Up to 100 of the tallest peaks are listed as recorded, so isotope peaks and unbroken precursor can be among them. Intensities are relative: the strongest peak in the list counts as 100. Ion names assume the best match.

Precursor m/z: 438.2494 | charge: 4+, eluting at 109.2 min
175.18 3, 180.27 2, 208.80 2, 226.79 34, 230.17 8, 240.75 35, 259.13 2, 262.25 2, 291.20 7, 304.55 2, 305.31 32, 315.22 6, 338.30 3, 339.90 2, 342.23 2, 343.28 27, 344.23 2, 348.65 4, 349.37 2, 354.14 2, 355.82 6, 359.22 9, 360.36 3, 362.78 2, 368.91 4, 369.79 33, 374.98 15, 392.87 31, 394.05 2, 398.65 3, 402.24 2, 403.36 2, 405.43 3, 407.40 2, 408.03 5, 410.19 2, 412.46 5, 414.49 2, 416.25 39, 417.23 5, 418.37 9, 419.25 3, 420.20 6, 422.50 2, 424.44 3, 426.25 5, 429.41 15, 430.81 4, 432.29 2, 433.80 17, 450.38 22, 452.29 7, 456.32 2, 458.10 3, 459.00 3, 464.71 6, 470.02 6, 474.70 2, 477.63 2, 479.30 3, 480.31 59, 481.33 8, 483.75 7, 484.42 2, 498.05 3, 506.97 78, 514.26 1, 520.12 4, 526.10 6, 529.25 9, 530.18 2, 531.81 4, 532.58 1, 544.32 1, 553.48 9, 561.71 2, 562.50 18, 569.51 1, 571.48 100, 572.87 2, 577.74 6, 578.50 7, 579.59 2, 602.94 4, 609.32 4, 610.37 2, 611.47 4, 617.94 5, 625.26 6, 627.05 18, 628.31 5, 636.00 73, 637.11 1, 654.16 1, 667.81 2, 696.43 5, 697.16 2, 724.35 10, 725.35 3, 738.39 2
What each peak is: y1 +R 175.18, y3 +PS 359.22, y4 +G 416.25, y5 +I 529.25, y6 +V 628.31, y7++ +R 392.87, y8++ +D 450.38, y9++ +I 506.97, y10++ +E 571.48, y11++ +E 636.00, b1 +(+229.16)-L 343.28, b2 +H 480.31, b2++ 240.75, b3 +E 609.32, b3++ 305.31, b4 +E 738.39, b4++ 369.79, b7+++ +IDR 374.98, y11-H2O++ 627.05, a2 452.29, precursor-H2O++++ 433.80, y3 isotope 360.36, y4 isotope 417.23, b2 isotope 481.33, y5 isotope 530.18, b3 isotope 610.37
Call: (+229.16)-LHEEIDRVIGPSR [0.99]
Modifications: a TMT 6/10/11-plex tag on the N-terminus
Formula: C73[13C]4H129N22[15N]O23
Monoisotopic mass: 1748.9736 Da
Explained intensity: 67%
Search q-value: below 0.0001
Organism: Rattus norvegicus
Measured neutral mass: 1748.968 Da

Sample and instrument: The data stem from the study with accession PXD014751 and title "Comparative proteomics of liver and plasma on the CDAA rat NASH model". The sample under study is from Rattus norvegicus. Experimental condition: strain: Han Wistar (RjHan:WI); time: 12 weeks on diet; diet: CDAA and CSAA animals mixed in one TMT plex. Proteins were subjected to digestion with trypsin. Fragment spectra were generated by CID and measured on Orbitrap Fusion Lumos. Low-resolution MS/MS; allow 0.5 m/z on fragment masses.